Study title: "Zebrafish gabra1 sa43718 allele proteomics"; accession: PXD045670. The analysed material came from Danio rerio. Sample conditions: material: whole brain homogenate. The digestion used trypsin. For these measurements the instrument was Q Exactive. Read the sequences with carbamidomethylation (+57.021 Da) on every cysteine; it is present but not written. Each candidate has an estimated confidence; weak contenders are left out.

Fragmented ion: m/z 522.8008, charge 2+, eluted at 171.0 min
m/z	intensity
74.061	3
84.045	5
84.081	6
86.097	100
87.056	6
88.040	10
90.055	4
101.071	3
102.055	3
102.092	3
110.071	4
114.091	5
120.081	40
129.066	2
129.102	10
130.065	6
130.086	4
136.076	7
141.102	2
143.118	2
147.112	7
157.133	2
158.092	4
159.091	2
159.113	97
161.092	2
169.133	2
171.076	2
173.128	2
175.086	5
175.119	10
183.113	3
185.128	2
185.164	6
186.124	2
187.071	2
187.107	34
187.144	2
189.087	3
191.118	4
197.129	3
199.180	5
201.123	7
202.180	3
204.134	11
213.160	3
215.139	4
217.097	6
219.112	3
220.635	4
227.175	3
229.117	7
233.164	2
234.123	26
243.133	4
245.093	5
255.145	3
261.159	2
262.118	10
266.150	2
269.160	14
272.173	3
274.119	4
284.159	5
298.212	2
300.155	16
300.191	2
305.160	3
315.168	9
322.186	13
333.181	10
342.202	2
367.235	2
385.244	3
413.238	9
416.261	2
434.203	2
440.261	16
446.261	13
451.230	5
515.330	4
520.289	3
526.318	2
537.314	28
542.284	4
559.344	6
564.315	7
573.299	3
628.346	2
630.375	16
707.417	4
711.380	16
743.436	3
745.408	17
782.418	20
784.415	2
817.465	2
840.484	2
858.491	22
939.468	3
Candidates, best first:
1. SVLDALLEGK (99%)
Calculated mass: 1043.5863 Da
Precursor mass error: +0.7 ppm
Intensity explained: 54%
Cleavages seen: 7 of 9
Protein match: Microtubule-associated protein 1A isoform X1 (map1aa, A0A8M1QUZ1)
Matched peaks: imm L/I at 86.097 | a2 at 159.113 | b2 at 187.107 | y8 at 858.491 | y7 at 745.408 | y6 at 630.375 | LDA internal at 300.155 | y4 at 446.261 | y2 at 204.134 | imm D at 88.040 | y1-H2O at 129.102 | y3-H2O at 315.168 | LDAL internal at 413.238 | LD-CO internal at 201.123 | y1 at 147.112 | LD internal at 229.117 | imm K-NH3 at 84.081 | y5 at 559.344 | VL-CO internal at 185.164 | imm E-H2O at 84.045 | LL-CO internal at 199.180 | LE internal at 243.133 | y1-NH3 at 130.086 | LE-CO internal at 215.139 | imm E at 102.055 | VL internal at 213.160 | LL internal at 227.175 | AL internal at 185.128 | DA internal at 187.071 | AL-CO internal at 157.133 | b3 at 300.191 | y2-H2O at 186.124 | y8-H2O at 840.484 | ALL internal at 298.212
Apparently also in the isolation window: NFAFLEFR, 2+, precursor 522.27. Ions: y1 at 175.119 | b2 at 262.118 | y2 at 322.186 | y3 at 451.230 | y4 at 564.315 | y5 at 711.380 | y6 at 782.418